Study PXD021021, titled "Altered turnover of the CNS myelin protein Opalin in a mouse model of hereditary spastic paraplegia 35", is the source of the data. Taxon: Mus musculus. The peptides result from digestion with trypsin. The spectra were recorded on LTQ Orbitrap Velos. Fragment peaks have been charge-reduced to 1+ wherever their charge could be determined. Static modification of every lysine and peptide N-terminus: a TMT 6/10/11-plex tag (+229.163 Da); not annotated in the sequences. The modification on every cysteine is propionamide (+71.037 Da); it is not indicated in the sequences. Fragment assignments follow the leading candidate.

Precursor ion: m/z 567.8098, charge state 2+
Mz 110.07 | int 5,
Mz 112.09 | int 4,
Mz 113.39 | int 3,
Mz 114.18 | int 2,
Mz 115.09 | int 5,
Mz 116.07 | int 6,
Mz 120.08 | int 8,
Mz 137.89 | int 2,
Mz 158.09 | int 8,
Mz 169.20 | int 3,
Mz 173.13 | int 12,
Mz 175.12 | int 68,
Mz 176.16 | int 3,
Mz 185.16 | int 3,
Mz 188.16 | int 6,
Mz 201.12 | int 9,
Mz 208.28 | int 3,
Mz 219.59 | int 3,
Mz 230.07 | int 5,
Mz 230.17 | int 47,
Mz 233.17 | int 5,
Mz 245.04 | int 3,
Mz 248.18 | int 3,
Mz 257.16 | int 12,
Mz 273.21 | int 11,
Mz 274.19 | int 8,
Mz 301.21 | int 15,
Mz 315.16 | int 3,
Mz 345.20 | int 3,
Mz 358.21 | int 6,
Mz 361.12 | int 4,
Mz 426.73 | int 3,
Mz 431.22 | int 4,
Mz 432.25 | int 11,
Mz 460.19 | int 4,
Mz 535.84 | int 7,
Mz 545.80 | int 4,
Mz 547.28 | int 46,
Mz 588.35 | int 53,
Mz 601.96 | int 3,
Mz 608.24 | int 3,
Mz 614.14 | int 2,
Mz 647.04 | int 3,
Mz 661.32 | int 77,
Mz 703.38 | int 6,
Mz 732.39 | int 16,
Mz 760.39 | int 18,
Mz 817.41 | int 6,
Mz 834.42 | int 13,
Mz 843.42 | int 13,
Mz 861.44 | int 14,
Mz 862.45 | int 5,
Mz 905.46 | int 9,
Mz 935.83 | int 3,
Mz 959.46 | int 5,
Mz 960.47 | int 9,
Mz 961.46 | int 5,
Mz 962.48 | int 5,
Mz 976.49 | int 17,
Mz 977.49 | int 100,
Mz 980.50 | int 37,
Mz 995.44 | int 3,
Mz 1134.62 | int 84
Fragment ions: 1134.62 = p, 661.32 = b4, 175.12 = y1, 588.35 = y5, 230.17 = whole tag, 547.28 = b3, 760.39 = b5, 732.39 = a5, 301.21 = b1, 861.44 = b6, 834.42 = y7, 843.42 = b6-H2O, 173.13 = int VT-CO, 257.16 = y2-NH3, 432.25 = b2, 273.21 = a1, 201.12 = int VT, 158.09 = y1-NH3, 274.19 = y2, 703.38 = y6, 358.21 = y3-NH3, 361.12 = int MDN, 112.09 = Imm-R-NH3, 460.19 = int MDNV
Top candidate: AMDNVTVR
How sure: confident
Formula: C44[13C]4H84N13[15N]O15S | Precursor mass error: -1.4 ppm | Explained intensity: 65% | Bonds covered: 7 of 7 | Observed mass: 1133.605 Da